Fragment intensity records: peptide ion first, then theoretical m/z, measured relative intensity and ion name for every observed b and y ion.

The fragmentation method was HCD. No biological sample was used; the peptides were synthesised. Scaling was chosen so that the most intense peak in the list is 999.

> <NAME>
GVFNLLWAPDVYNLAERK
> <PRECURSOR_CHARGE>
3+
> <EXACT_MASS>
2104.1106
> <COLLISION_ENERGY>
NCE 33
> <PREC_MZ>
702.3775
   Ion m/z  INTENSITY assignment
--------------------------------
   147.113        120         y1
   157.097         77         b2
   303.214         64         y2
   304.166         58         b3
   418.208         34         b4
   447.246         20       y7++
   496.780         77       y8++
   503.294        135         y4
   531.293         48         b5
   554.293         57       y9++
   602.820        999      y10++
   616.378         80         y5
   638.338        434      y11++
   730.421        148         y6
   731.378        281      y12++
   787.920        185      y13++
   844.462         50      y14++
   893.484        232         y7
   901.483         39      y15++
   901.493         39         b8
   975.018         28      y16++
   992.552        108         y8
  1107.579         84         y9
  1204.632        627        y10
  1275.669        185        y11
  1375.704         20        b12
  1461.749         71        y12
  1574.833         20        y13
$$$$

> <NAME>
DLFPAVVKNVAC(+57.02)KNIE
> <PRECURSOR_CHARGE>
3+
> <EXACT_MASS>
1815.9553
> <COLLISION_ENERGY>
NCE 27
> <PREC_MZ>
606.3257
   Ion m/z  INTENSITY assignment
--------------------------------
   148.060         59         y1
   229.118        413         b2
   261.145         21         y2
   367.679          4       y6++
   375.187         13         y3
   376.187        115         b3
   473.239          7         b4
   492.779          3       b9++
   503.282         20         y4
   538.282         14       y9++
   542.313          4      b10++
   544.277          4         b5
   587.816         34      y10++
   637.350         47      y11++
   643.345          4         b6
   663.313         36         y5
   672.869         87      y12++
   721.395        999      y13++
   721.895        651      b13++
   734.350         49         y6
   742.413          4         b7
   778.916          9      b14++
   794.929        232      y14++
   833.419          7         y7
   835.458          7      b15++
   947.461         18         y8
   984.551          6         b9
  1075.556         11         y9
  1174.625          7        y10
$$$$

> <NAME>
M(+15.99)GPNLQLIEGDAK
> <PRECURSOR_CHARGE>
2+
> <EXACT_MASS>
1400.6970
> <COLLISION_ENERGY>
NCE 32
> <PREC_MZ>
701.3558
   Ion m/z  INTENSITY assignment
--------------------------------
   147.113        999         y1
   205.064        244         b2
   218.150        526         y2
   333.177        599         y3
   390.198        483         y4
   416.160         84         b4
   519.241        499         y5
   529.244        176         b5
   599.327        106      y11++
   632.325        320         y6
   657.302         75         b6
   745.409        391         y7
   873.468        647         y8
   986.552        259         y9
  1197.647         78        y11
$$$$

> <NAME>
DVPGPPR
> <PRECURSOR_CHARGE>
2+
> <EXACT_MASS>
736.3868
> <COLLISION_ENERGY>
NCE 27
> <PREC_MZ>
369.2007
   Ion m/z  INTENSITY assignment
--------------------------------
   175.119         32         y1
   215.103         42         b2
   262.153        999       y5++
   272.172         18         y2
   369.224        254         y3
   426.246        272         y4
   523.299        462         y5
$$$$

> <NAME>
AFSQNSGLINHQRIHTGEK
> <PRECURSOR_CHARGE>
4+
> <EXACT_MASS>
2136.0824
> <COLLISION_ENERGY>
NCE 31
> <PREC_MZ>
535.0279
   Ion m/z  INTENSITY assignment
--------------------------------
   147.113         61         y1
   219.113        317         b2
   333.177         51         y3
   434.225        107         y4
   482.604         27     y12+++
   484.767         52       y8++
   501.611         43     y13+++
   530.622        146     y14+++
   553.297        135       y9++
   568.636         98     y15+++
   610.318        344      y10++
   611.322        137     y16+++
   640.333        175     y17+++
   666.860        319      y11++
   723.402        112      y12++
   751.913        435      y13++
   795.429        455      y14++
   852.440        999      b15++
   852.450        999      y15++
$$$$

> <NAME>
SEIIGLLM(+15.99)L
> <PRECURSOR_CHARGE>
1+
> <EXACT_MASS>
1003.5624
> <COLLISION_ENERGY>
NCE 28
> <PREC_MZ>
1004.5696
   Ion m/z  INTENSITY assignment
--------------------------------
   217.082        155         b2
   279.137        732         y2
   330.166        466         b3
   392.221        635         y3
   443.250        126         b4
   500.271        897         b5
   505.305        116         y4
   562.327        317         y5
   613.356        999         b6
   675.411        286         y6
   726.440        321         b7
   788.495         61         y7
   873.475        282         b8
$$$$

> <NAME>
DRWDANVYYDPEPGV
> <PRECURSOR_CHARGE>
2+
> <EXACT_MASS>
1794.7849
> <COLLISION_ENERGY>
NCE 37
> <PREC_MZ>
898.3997
   Ion m/z  INTENSITY assignment
--------------------------------
   118.086          9         y1
   175.108         78         y2
   272.160        999         y3
   401.203         12         y4
   458.215         28         b3
   573.242        155         b4
   644.279         32         b5
   758.322         79         b6
   857.390         67         b7
  1020.453         58         b8
  1183.517         93         b9
  1298.544        448        b10
  1524.639         51        b12
  1524.664         51        y13
$$$$

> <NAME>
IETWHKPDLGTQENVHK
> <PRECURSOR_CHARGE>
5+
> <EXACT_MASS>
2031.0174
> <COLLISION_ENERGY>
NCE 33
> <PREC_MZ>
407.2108
   Ion m/z  INTENSITY assignment
--------------------------------
   142.589         36       y2++
   147.113        648         y1
   192.124         23       y3++
   243.134        281         b2
   249.145         59       y4++
   284.172        999         y2
   313.666         32       y5++
   344.182         35         b3
   377.696         43       y6++
   383.240        346         y3
   398.211         56       b6++
   428.220         74       y7++
   456.730         93       y8++
   497.283        448         y4
   504.251         55       b8++
   560.793        144       b9++
   589.304         44      b10++
   619.312        101      y11++
   626.326        362         y5
   629.311         36     b16+++
   754.384         98         y6
   795.415         29         b6
   855.432         43         y7
   912.453         92         y8
  1237.617         41        y11
$$$$

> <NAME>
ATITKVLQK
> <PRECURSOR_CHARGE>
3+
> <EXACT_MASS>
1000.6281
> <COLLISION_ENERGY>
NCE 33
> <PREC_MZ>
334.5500
   Ion m/z  INTENSITY assignment
--------------------------------
   147.113        891         y1
   173.092        383         b2
   244.166         25       y4++
   275.171        571         y2
   308.213        118       y5++
   358.737        288       y6++
   388.255        999         y3
   415.279         71       y7++
   465.803         27       y8++
   487.324        986         y4
   614.387         29         b6
   615.419        454         y5
   716.466        967         y6
$$$$

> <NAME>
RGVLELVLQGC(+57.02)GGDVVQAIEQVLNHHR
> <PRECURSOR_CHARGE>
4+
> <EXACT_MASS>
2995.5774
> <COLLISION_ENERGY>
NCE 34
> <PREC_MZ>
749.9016
   Ion m/z  INTENSITY assignment
--------------------------------
   175.119        355         y1
   225.122         82       y3++
   282.143         52       y4++
   312.178        202         y2
   334.708         35       b6++
   384.242         64       b7++
   426.282         51         b4
   449.237        176         y3
   533.324         42      b10++
   555.325        576         b5
   563.280        179         y4
   573.312         35       y9++
   668.409        846         b6
   672.860         54      y11++
   676.364        209         y5
   722.394        111      y12++
   767.477        999         b7
   771.929         75      y13++
   775.432        138         y6
   777.409         39      b15++
   880.561        286         b8
   886.464        140      y16++
   903.491        172         y7
   966.479         76      y17++
   994.990        152      y18++
  1008.620         75         b9
  1032.533        302         y8
  1065.641         55        b10
  1145.617        149         y9
  1216.655        229        y10
  1217.660        138      b23++
  1344.713        165        y11
  1443.781         98        y12
$$$$

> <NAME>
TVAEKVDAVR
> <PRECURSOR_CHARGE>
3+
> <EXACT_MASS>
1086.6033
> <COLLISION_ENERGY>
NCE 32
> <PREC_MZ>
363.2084
   Ion m/z  INTENSITY assignment
--------------------------------
   175.119        391         y1
   201.123        131         b2
   272.160         13         b3
   274.187         41         y2
   344.211        300       y6++
   345.224        397         y3
   408.732         57       y7++
   444.251        222       y8++
   460.251        718         y4
   493.785         34       y9++
   559.320        999         y5
   687.415        511         y6
   816.457         89         y7
$$$$

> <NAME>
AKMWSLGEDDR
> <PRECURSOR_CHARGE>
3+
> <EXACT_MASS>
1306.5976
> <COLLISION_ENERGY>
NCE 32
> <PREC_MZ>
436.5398
   Ion m/z  INTENSITY assignment
--------------------------------
   175.119        509         y1
   200.139         76         b2
   290.146        394         y2
   296.122         15       y5++
   331.180         47         b3
   405.173        389         y3
   517.259         18         b4
   534.215        312         y4
   591.237        999         y5
   604.291        118         b5
   704.321        107         y6
   791.353         53         y7
$$$$

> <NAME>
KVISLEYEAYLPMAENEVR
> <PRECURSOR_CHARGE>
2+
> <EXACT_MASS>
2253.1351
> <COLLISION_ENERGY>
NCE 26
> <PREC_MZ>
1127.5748
   Ion m/z  INTENSITY assignment
--------------------------------
   175.119         47         y1
   341.255         48         b3
   517.273         33         y4
   517.282         33       b9++
   541.371        126         b5
   670.413        163         b6
   717.353         42         y6
   833.477        122         b7
   945.446        999         y8
   962.519        188         b8
  1033.556        146         b9
  1058.530        298         y9
  1196.620        214        b10
  1221.593        205        y10
  1292.630        252        y11
  1309.704        458        b11
  1421.673        143        y12
  1584.736         59        y13
$$$$